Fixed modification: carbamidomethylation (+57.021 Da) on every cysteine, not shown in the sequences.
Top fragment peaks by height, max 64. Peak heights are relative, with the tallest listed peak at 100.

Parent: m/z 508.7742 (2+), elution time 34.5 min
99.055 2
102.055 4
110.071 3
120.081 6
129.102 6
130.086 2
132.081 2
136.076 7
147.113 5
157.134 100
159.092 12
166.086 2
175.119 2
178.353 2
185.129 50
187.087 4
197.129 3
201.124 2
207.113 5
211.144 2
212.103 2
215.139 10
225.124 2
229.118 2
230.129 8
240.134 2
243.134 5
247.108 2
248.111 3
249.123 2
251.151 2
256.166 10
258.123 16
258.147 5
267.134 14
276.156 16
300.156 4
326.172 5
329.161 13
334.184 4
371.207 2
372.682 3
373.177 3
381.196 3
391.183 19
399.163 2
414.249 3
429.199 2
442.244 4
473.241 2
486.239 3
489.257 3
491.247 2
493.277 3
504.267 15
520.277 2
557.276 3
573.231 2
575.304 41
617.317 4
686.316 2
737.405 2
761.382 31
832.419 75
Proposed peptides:
  AIAWAIDEK, confident
PTMs: none
Elemental formula: C47H73N11O14
Precursor mass error: +0.0 ppm
Intensity explained: 78%
Bonds covered: 7 of 8
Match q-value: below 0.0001
Precursor neutral mass: 1015.534 Da
What each peak is: 157.134 a(2); 832.419 y(7); 185.129 b(2); 575.304 y(5); 761.382 y(6); 391.183 y(3); 276.156 y(2); 258.123 AW internal; 504.267 y(4); 329.161 AWA internal; 159.092 immonium W; 256.166 b(3); 230.129 AW-CO internal; 129.102 y(1)-H2O; 147.113 y(1); 258.147 y(2)-H2O; 300.156 AID internal; 102.055 immonium E; 442.244 b(4); 372.682 y(6)-NH3^2; 414.249 a(4); 381.196 y(6)^2; 229.118 ID internal; 429.199 AIDE internal; 130.086 y(1)-NH3; 201.124 ID-CO internal; 371.207 IAW internal

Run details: Organism(s): Arabidopsis thaliana. Experimental condition: material: whole seedlings; time: 11 days old. The digest was prepared with trypsin. For these measurements the instrument was Orbitrap Fusion Lumos and fragmentation was done by HCD.